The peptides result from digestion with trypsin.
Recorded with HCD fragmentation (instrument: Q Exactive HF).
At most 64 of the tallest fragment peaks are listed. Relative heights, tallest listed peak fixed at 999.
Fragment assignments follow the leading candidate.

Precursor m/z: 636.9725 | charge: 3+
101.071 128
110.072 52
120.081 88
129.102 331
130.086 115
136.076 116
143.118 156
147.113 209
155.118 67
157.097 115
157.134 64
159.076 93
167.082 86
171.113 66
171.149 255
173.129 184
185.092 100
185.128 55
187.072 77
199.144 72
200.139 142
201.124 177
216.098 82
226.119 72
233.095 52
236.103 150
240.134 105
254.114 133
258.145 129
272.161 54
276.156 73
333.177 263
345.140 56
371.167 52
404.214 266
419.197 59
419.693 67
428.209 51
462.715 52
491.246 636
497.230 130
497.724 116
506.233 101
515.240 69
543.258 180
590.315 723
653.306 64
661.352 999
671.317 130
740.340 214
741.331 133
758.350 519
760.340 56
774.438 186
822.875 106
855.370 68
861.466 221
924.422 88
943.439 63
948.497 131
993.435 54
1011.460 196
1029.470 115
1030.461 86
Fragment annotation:
  101.07 immonium Q
  129.10 y(1)-18
  130.09 y(1)-17
  143.12 int(AV-28)
  147.11 y(1)
  157.10 int(SP-28)
  157.13 int(LA-28)
  159.08 int(SA)
  167.08 int(SP-18)
  171.11 int(AV)
  173.13 int(SL-28)
  185.09 int(SP)
  185.13 int(LA)
  187.07 int(GE)
  201.12 int(SL)
  216.10 int(QS)
  258.15 y(2)-18
  272.16 int(SLA)
  276.16 y(2)
  333.18 y(3)
  345.14 int(SAGE)
  404.21 y(4)
  491.25 y(5)
  590.32 y(6)
  661.35 y(7)
  774.44 y(8)
  861.47 y(9)
  948.50 y(10)
First choice: [Acetyl]-NIMM[Oxidation]TQSPSSLAVSAGEK [uncertain]; else [Acetyl]-NIM[Oxidation]MTQSPSSLAVSAGEK [uncertain]
Observed mass: 1907.896 Da